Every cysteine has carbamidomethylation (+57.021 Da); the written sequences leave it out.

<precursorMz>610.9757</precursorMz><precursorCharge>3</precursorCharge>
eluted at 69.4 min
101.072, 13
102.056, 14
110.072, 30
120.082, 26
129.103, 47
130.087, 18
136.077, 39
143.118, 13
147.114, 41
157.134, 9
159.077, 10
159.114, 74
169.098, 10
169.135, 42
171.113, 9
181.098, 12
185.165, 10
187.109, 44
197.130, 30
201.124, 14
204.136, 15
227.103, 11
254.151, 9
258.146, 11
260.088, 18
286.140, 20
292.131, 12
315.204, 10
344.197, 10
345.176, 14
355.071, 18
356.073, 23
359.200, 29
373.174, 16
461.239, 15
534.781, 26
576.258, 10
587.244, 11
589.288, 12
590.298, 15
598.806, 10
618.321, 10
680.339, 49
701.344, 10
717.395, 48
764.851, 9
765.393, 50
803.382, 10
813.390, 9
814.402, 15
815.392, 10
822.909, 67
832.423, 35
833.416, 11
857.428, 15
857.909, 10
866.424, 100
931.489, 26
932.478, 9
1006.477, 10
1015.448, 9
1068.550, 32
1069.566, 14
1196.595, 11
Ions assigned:
mz,ion
101.072,immonium Q
102.056,immonium E
110.072,immonium H
129.103,y1-H2O
130.087,y1-NH3
136.077,immonium Y
143.118,internal GI-CO
147.114,y1
159.114,a2
169.098,b2-H2O
171.113,internal GI
187.109,b2
204.136,y2
260.088,internal SDG
286.140,internal DGI
292.131,internal YQ
359.200,y6²⁺
373.174,internal SDGI
534.781,y9²⁺
590.298,y10-NH3²⁺
598.806,y10²⁺
618.321,y5
680.339,y11²⁺
717.395,y6
765.393,y13²⁺
814.402,b14²⁺
815.392,y7-NH3
822.909,y14²⁺
832.423,y7
857.428,y15-H2O²⁺
857.909,y15-NH3²⁺
866.424,y15²⁺
931.489,y8
1068.550,y9
1196.595,y10
Sequences that fit: {"VSDGIYQHVDVREEGK": 0.99}
PTMs: none | Calculated mass: 1829.8908 Da | Precursor mass error: +7.9 ppm | Explained intensity: 71% | Bond coverage: 12 of 15 | Measured neutral mass: 1829.905 Da

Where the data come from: Organism of origin: Homo sapiens. Experimental condition: material: colorectal tissue, microdissected cells (FFPE); clinical group: adenoma. Digested with trypsin. The technique used to fragment the peptides was HCD.